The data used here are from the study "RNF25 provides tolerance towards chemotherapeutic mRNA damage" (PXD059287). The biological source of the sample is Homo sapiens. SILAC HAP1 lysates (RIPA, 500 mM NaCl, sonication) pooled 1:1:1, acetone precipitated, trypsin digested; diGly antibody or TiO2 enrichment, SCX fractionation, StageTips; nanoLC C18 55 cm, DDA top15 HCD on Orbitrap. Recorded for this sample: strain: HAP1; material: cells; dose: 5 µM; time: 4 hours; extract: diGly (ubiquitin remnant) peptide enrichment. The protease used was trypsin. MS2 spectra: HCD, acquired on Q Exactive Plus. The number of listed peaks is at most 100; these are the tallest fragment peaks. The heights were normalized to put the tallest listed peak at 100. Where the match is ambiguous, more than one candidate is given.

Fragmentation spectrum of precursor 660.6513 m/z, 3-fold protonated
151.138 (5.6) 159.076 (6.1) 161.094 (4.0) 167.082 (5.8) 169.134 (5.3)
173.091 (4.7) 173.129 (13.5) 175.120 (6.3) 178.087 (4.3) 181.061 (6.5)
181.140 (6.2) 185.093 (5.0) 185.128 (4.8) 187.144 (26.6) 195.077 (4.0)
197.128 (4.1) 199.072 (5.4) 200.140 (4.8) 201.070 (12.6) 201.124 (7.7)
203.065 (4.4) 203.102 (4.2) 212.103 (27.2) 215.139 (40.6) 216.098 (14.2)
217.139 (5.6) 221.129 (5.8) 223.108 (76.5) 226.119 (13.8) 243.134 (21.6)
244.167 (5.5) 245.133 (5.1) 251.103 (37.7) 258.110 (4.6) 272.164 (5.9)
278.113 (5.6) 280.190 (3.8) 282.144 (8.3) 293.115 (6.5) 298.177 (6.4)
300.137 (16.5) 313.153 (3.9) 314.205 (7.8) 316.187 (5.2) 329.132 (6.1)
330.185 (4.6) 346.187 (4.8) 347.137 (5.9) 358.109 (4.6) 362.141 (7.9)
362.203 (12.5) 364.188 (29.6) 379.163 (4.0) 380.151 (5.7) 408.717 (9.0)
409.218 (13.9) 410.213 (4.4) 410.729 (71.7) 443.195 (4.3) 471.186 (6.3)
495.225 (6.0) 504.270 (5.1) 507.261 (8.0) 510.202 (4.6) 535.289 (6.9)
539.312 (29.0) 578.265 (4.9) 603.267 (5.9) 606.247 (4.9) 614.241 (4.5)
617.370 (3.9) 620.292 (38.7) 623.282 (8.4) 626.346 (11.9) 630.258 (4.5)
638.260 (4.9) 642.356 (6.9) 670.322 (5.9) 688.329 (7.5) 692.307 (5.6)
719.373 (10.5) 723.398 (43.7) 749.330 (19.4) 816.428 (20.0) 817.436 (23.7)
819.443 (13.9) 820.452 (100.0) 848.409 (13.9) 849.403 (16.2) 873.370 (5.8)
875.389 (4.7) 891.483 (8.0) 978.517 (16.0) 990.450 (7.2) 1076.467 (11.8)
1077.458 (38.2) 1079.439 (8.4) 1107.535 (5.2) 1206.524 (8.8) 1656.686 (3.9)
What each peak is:
- 151.138: y1
- 314.205: y2
- 539.312: y4
- 626.346: y5
- 723.398: y6
- 362.203: y6++
- 820.452: y7
- 410.729: y7++
- 891.483: y8
- 978.517: y9
- 251.103: b2
- 364.188: b3
- 495.225: b4
- 578.265: b5-H2O
- 692.307: b6-H2O
- 223.108: a2
- 282.144: internal-PPS
- 313.153: internal-SPQ
- 347.137: internal-MTN
- 379.163: internal-TNY
- 510.202: internal-MTNY
- 670.322: internal-PPSPQY
Proposed sequence: SYLMTNYESAPPSPQYK[Label:2H(4)] - 99%
PTMs: a SILAC label on K17 | Elemental formula: C89H126[2H]4N20O29S | Explained intensity: 40% | Bonds covered: 11 of 16 | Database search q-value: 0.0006 | Taxon: Homo sapiens | Residues whose order the peaks leave open: S1-Y2, T5-E8, P14-Q15